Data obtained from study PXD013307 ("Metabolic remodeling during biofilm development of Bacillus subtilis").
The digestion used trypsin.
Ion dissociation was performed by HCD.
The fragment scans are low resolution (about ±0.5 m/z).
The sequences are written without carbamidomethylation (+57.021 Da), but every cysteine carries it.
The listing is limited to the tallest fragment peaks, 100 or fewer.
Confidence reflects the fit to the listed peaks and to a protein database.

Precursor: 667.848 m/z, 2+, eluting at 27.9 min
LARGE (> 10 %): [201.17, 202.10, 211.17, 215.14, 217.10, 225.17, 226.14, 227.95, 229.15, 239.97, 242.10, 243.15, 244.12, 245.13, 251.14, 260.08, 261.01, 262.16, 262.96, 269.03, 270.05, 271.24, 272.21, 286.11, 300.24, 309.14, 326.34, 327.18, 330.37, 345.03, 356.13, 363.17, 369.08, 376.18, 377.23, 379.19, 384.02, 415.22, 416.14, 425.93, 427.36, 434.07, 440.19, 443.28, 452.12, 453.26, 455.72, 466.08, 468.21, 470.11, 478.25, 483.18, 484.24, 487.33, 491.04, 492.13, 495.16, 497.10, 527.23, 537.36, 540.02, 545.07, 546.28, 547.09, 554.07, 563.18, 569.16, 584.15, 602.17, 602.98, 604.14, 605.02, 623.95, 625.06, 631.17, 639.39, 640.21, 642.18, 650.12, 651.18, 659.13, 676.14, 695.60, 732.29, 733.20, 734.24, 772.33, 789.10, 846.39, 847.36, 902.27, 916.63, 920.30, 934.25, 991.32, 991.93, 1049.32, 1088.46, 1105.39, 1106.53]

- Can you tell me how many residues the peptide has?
  Residues: 11.

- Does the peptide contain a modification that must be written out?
  The answer is yes: butyrylation on K2.

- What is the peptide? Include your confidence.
  SK(+70.04)EMILEATDK
Assignment confidence: 90%

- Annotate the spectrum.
  y2 = 262.16, y3 = 363.17, y4 = 434.07, y5 = 563.18, y6 = 676.14, y8 = 920.30, y9 = 1049.32, b2 = 286.11, b3 = 415.22, b4 = 546.28, b6 = 772.33, b9^2 = 537.36, b2-NH3 = 269.03, b5-NH3 = 642.18, b4+i = 547.09

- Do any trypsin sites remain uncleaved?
  Zero.